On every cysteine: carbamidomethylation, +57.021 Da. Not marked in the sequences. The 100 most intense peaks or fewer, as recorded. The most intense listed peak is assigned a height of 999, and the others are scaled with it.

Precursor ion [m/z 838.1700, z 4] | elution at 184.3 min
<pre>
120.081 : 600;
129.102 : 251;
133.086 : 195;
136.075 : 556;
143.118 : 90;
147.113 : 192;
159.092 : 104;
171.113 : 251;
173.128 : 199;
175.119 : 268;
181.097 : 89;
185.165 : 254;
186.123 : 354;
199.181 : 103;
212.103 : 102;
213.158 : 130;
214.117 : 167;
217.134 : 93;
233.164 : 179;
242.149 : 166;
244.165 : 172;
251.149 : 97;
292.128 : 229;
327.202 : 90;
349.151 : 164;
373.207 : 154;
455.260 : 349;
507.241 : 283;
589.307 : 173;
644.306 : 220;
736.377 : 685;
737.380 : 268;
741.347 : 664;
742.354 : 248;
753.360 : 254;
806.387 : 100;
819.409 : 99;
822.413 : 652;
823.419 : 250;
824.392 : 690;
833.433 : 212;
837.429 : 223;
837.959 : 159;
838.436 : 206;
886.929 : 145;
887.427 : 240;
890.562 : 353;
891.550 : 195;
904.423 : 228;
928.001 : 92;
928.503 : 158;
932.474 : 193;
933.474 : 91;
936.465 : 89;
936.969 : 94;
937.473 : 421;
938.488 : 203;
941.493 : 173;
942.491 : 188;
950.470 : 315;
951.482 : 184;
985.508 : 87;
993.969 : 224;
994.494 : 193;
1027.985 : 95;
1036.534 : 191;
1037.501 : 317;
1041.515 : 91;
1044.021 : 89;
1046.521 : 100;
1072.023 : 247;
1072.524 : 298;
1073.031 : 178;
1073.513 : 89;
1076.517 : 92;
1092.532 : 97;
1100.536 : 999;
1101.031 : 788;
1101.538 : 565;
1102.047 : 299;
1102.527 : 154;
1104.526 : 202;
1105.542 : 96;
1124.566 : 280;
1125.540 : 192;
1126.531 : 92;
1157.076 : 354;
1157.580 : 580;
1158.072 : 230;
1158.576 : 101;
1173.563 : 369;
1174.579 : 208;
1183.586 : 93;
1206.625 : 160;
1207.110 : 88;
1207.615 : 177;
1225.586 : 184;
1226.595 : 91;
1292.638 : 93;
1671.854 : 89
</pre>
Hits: {"YQGYIGAALVLGGVDVTGPHLYSIYPHGSTDK at M+1": 0.90}
Modified residues: none
Chemical formula: C154H230N38O46
Explained intensity: 48%
Protein: Proteasome subunit beta type-7 (PSMB7, Q99436)
Residues: 133-164
Species: Homo sapiens
Measured neutral mass: 3348.651 Da (M+1 peak)
Order taken from the database: Y1-Q2, Y4-A7, G13-V14, T17-Y22, S23-I24, G28-D31
Annotation: {"129.10": "y1-H2O", "136.08": "imm Y", "147.11": "y1", "214.12": "internal-GGV", "242.15": "internal-IGA", "292.13": "b2", "327.20": "internal-VLGG", "349.15": "b3", "507.24": "y5", "644.31": "y6", "741.35": "y7", "742.35": "y7 iso1", "753.36": "b7", "806.39": "b8-H2O", "824.39": "b8", "833.43": "precursor-H2O++++", "886.93": "y16++", "887.43": "y16++ iso1", "904.42": "y8", "936.47": "y17++", "936.97": "y17++ iso1", "937.47": "b9", "993.97": "y18++", "1036.53": "b10", "1072.02": "y20++", "1072.52": "y20++ iso1", "1073.03": "y20++ iso2", "1100.54": "y21++", "1101.03": "y21++ iso1", "1101.54": "y21++ iso2", "1102.05": "y21++ iso3", "1104.53": "y10", "1157.08": "y22++", "1157.58": "b23-H2O++", "1158.07": "b23-H2O++ iso1", "1158.58": "b23-H2O++ iso2", "1206.63": "y23++"}

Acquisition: Organism: Homo sapiens. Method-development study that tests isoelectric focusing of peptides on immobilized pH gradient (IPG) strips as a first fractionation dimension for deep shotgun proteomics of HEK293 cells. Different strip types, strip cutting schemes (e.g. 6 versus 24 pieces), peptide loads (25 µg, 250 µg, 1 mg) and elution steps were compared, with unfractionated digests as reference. Conditions of this sample: run type: fraction series; strain: HEK293; material: cells; dose: 250 µg peptide; fraction: 06. The digestion used trypsin. Spectra were acquired by HCD fragmentation.